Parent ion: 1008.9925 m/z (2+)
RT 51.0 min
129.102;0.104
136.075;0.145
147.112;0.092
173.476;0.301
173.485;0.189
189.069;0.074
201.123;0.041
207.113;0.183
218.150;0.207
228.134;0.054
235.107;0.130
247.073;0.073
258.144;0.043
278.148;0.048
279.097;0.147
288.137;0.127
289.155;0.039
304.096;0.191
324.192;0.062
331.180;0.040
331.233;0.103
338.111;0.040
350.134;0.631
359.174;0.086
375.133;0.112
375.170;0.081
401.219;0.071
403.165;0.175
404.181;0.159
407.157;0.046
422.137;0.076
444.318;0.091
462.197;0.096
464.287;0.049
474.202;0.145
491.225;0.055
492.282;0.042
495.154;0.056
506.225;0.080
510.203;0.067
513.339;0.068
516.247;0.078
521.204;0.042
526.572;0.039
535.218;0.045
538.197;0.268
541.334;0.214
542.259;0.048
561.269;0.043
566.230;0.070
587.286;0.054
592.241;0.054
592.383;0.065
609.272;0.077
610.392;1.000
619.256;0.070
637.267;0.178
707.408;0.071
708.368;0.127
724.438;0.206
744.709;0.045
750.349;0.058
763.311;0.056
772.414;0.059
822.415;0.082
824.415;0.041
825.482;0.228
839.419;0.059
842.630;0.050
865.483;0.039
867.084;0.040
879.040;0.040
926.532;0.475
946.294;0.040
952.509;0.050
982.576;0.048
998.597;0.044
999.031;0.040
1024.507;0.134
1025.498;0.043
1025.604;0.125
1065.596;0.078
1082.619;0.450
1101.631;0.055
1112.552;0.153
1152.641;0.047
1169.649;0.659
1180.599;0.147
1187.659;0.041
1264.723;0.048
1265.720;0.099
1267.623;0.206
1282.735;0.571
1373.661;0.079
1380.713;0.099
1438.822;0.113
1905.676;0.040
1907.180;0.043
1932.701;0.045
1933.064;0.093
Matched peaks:
- 147.112: y1+ +K
- 218.150: y2+ +A
- 331.233: y3+ +I
- 444.318: y4+ +L
- 708.368: y6+ +PS[Phospho]
- 822.415: y7+ +N
- 1024.507: y9+ +TT
- 1180.599: y11+ +GV
- 1267.623: y12+ +S
- 1380.713: y13+ +L
- 235.107: b2+ +AY
- 350.134: b3+ +D
- 538.197: b5+ +MG
- 637.267: b6+ +V
- 750.349: b7+ +L
- 129.102: y1-H2O+
- 201.123: y2-NH3+
- 513.339: y5-H3PO4+
- 610.392: y6-H3PO4+
- 724.438: y7-H3PO4+
- 825.482: y8-H3PO4+
- 926.532: y9-H3PO4+
- 1025.604: y10-H3PO4+
- 1082.619: y11-H3PO4+
- 1169.649: y12-H3PO4+
- 1282.735: y13-H3PO4+
- 1438.822: y15-H3PO4+
- 619.256: b6-H2O+
- 207.113: a2+
- 510.203: a5+
- 609.272: a6+
- 189.069: int MG
- 247.073: int DM
- 258.144: int LSG
- 279.097: int YD
- 288.137: int MGV
- 304.096: int DMG
- 401.219: int MGVL
- 403.165: int DMGV
- 491.225: int PS[Phospho]LI
- 136.075: imm. Y
Rank 1: AYDMGVLSGVTTNPS[Phospho]LIAK
How sure: confident, 99%
Modifications: phosphorylation on S15
Molecular formula: C85H142N21O31PS
Calculated mass: 2015.9639 Da
Precursor error: +3.2 ppm
Explained intensity: 66%
From protein: Fructose-6-phosphate aldolase (fsa, T0DT74)
Residues the ladder does not order: A1-Y2, M4-G5, G9-V10, P14-S15

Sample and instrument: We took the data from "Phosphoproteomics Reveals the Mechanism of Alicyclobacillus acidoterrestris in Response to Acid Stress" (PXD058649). Derived from Alicyclobacillus acidoterrestris. Conditions of this sample: material: cells; medium: AAM medium. The enzyme used for digestion was trypsin. The spectra come from Q Exactive HF, and fragmentation was by HCD.